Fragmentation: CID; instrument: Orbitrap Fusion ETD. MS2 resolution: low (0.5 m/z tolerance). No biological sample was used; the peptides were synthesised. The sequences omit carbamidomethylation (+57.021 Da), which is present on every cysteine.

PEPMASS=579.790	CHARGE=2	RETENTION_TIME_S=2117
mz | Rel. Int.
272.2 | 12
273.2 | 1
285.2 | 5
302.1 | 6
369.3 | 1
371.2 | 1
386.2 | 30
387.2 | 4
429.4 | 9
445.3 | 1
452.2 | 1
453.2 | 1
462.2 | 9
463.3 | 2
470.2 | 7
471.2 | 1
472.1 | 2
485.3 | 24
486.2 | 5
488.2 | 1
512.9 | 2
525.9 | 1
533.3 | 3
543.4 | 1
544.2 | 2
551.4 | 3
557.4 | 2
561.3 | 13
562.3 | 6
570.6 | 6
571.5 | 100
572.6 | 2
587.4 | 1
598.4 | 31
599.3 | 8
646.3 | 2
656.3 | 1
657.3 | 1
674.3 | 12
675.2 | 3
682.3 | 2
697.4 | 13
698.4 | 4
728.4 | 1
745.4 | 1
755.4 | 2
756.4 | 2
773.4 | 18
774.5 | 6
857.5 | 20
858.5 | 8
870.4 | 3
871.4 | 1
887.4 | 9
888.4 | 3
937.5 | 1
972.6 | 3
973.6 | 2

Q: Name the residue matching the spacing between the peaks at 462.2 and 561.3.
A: With a residue mass of 99.1, valine (V) matches the gap of 99.1.

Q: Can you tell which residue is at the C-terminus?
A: Arginine, R.

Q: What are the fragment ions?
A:
y(2) 272.2
y(3) 386.2
y(4) 485.3
y(5) 598.4
y(6) 697.4
y(7) 857.5
y(7)^2+ 429.4
y(8) 972.6
b(2) 302.1
b(3) 462.2
b(4) 561.3
b(5) 674.3
b(6) 773.4
b(7) 887.4
b(7)-17 870.4
a(4) 533.3
y(3) 13C 387.2
b(3) 13C 463.3
y(4) 13C 486.2
b(4) 13C 562.3
y(5) 13C 599.3
b(5) 13C 675.2
y(6) 13C 698.4
b(6) 13C 774.5
y(7) 13C 858.5
b(7)-17 13C 871.4
b(7) 13C 888.4
y(8) 13C 973.6

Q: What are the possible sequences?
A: WDCVLVNPR
How sure: high